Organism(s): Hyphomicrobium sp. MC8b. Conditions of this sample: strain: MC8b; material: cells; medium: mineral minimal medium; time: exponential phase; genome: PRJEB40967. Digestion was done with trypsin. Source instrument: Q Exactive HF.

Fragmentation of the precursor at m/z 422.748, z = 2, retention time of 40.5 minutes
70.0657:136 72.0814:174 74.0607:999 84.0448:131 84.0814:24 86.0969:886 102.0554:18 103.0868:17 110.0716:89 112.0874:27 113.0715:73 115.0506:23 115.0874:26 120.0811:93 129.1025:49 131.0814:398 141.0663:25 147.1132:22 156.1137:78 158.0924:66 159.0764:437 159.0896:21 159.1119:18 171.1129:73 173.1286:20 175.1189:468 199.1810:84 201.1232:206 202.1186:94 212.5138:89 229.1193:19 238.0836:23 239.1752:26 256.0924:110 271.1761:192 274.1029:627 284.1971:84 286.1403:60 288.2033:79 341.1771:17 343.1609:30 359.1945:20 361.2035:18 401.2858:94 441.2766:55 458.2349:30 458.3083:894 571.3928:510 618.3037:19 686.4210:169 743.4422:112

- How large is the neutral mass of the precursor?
  843.481 Da, calculated as (m/z − 1.00728) × 2.

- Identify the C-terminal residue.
  Arginine, i.e. R.

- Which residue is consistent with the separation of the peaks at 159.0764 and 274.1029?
  The difference is 115.0265, which corresponds to aspartate (D), residue mass 115.0269.

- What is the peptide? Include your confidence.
  * TGDIGLIR | 99%

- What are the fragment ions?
  a1 = 74.0607; L/I immonium = 86.0969; R-NH3 immonium = 112.0874; a2 = 131.0814; b2-H2O = 141.0663; y1-NH3 = 158.0924; b2 = 159.0764; IG internal = 171.1129; y1 = 175.1189; DI-CO internal = 201.1232; DI internal = 229.1193; b3-H2O = 256.0924; y2-NH3 = 271.1761; b3 = 274.1029; IGL internal = 284.1971; GDI internal = 286.1403; y2 = 288.2033; GDIG internal = 343.1609; y3 = 401.2858; y4 = 458.3083; y5 = 571.3928; y6 = 686.4210; y7 = 743.4422